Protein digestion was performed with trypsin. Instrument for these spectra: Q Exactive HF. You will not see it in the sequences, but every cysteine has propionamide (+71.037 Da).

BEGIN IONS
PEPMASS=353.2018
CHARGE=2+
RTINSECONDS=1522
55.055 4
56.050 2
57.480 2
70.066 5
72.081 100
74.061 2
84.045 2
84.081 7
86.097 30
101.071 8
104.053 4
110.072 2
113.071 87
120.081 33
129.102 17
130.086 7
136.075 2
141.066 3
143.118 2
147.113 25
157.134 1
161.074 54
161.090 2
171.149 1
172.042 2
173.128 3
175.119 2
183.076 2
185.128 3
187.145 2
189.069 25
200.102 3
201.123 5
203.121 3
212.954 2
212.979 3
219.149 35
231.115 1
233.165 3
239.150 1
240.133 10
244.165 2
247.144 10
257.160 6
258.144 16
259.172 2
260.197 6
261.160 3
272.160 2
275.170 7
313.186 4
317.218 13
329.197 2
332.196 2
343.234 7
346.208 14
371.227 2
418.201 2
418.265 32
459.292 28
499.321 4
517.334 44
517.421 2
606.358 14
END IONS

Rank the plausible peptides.
GMVTGLK - confident

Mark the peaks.
72.08 Imm-V, 74.06 Imm-T, 84.08 Imm-K-NH3, 86.10 Imm-L/I, 104.05 Imm-M, 129.10 y1-H2O, 130.09 y1-NH3, 147.11 y1, 161.07 a2, 189.07 b2, 201.12 y4-NH3++, 203.12 internal MV-CO, 231.12 internal MV, 240.13 internal VTG-H2O, 258.14 internal VTG, 259.17 y5++, 260.20 y2, 272.16 internal TGL, 317.22 y3, 371.23 internal VTGL, 418.27 y4, 499.32 y5-H2O, 517.33 y5

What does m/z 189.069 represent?
The peak at m/z 189.069 is assigned to b2, which represents the first 2 residues (GM), charge 1+.

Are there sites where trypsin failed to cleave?
No missed cleavages.

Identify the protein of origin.
FGGY carbohydrate kinase domain-containing protein (FGGY, A0AAA9TQQ4), residues 405 to 411.

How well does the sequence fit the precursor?
The expected m/z is 353.2018, making the error -0.1 ppm.